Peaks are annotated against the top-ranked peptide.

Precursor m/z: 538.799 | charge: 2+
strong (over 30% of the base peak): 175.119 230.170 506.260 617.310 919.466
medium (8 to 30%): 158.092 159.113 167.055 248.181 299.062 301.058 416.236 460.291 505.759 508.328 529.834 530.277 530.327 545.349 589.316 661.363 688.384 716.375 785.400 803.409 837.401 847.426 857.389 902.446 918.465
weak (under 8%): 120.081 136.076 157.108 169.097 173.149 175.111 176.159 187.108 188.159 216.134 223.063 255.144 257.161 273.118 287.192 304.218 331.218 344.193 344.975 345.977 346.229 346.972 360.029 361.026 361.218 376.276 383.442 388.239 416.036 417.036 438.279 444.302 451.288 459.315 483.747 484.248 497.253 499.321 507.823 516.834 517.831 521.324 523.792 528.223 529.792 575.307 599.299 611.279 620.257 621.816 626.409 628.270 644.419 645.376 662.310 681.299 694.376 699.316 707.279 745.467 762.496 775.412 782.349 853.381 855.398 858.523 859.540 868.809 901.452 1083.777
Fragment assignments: 157.108 is y1-H2O, 158.092 is y1-NH3, 175.119 is y1, 230.170 is whole tag, 257.161 is y2-NH3, 287.192 is b1, 344.193 is y3-NH3, 361.218 is y3, 388.239 is a2, 416.236 is b2, 460.291 is y4, 529.792 is parent-H2O++, 530.277 is b3, 589.316 is a4, 599.299 is b4-H2O, 617.310 is b4, 661.363 is y6, 688.384 is a5, 716.375 is b5, 775.412 is a6, 785.400 is b6-H2O, 803.409 is b6
What it could be:
* [+229.1629]-GENSVSVR	near certain
PTMs: a TMT 6/10/11-plex tag on the N-terminus
Monoisotopic mass: 1075.5825 Da
Explained intensity: 44%
Bonds covered: 7 of 7
Observed mass: 1075.583 Da

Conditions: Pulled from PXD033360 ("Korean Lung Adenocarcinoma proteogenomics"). Material from Homo sapiens was analysed. For digestion, trypsin was used. Instrument used: Q Exactive. Fragmentation used: HCD.